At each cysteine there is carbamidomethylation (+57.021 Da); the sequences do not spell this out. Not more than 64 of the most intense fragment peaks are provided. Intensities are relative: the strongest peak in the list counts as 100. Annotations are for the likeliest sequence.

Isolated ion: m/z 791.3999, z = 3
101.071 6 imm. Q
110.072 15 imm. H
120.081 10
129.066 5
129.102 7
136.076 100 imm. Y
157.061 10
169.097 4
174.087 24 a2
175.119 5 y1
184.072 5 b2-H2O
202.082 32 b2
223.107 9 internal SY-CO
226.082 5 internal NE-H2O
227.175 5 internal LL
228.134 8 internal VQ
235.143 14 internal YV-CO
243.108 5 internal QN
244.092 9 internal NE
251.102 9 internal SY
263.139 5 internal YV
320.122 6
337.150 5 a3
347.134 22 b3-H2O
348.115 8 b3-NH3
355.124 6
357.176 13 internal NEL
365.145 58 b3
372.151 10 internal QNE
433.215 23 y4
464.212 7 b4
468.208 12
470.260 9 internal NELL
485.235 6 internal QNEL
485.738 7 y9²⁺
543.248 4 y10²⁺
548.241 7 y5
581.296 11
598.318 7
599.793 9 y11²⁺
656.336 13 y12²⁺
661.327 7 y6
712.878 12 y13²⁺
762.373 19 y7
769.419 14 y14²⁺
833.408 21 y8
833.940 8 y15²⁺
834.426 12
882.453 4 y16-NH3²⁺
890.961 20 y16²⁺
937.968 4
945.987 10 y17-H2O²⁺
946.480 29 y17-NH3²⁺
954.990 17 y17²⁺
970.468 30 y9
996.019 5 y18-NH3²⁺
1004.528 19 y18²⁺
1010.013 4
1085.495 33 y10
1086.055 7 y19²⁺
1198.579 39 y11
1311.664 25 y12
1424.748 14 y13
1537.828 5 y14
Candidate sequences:
- NSYVQNELLIIDHATLDNSGR [99%]
Elemental formula: C101H162N30O36; Precursor error: +0.5 ppm; Share of listed intensity explained: 89%; Neutral mass: 2371.178 Da

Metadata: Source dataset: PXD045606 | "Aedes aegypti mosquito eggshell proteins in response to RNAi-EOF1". The material is from Aedes aegypti aegypti. Sample conditions: material: eggshell from mature ovarian follicles; extract: 6 M guanidine hydrochloride extraction, gel band; time: 4 days after blood meal. Digestion of the proteins employed trypsin. Instrument of acquisition: Q Exactive Plus.